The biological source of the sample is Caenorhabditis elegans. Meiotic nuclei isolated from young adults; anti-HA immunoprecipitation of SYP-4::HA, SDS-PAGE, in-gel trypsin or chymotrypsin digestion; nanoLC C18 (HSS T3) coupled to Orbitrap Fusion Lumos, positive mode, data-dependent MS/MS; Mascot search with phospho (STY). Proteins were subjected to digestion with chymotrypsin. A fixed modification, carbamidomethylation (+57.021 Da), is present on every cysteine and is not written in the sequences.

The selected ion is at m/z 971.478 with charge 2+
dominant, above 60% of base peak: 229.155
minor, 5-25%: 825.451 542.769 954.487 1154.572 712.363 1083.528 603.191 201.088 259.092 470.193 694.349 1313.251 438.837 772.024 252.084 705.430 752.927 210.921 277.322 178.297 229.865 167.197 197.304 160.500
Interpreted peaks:
mz,ion
229.155,y2
712.363,b9
825.451,b10
954.487,b11
1083.528,b12
1154.572,b13
694.349,b9-H2O
201.088,internal EA
259.092,internal EE
Assignment: VPASAAGSAIEEAMDAEIPL
Probability: 90%
Lower-ranked matches: nothing close
PTMs: none | Calculated monoisotopic mass: 1940.9401 Da | Matched intensity: 54% | From protein: Succinate--CoA ligase [ADP/GDP-forming] subunit alpha, mitochondrial (sucl-1, P53596) | Protein positions: 98-117 | Species: Caenorhabditis elegans | Measured neutral mass: 1940.941 Da